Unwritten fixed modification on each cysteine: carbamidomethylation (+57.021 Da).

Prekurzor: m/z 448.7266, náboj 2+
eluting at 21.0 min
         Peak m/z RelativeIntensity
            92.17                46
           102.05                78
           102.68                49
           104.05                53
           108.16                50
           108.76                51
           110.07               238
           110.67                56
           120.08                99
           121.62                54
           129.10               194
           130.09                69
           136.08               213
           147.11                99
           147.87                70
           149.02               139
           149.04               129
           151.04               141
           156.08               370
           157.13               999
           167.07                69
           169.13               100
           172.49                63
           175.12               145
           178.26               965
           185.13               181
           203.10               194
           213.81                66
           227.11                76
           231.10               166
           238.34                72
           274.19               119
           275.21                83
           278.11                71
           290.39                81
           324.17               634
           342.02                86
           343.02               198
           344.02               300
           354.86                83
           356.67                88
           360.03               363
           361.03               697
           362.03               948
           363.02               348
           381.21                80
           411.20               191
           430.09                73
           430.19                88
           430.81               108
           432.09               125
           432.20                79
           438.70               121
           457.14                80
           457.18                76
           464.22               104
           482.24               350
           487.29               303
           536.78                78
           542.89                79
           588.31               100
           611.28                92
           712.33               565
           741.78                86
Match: AITEASPAH 99%
Modifications: none; Formula: C38H61N11O14; Neutral mass: 895.439 Da; Residues whose order the peaks leave open: A1-I2
Peak assignments:
102.05 E immonium
110.07 H immonium
156.08 y1
157.13 a2
185.13 b2
227.11 y2
324.17 y3
356.67 y7++
411.20 y4
464.22 y5-H2O
482.24 y5
611.28 y6
712.33 y7

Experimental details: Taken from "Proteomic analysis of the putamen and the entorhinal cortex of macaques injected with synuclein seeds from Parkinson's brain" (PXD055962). Conditions of this sample: organism: Papio (baboon). Enzyme used for proteolysis: trypsin. Fragmentation was carried out by HCD, with Orbitrap Fusion Lumos as the instrument.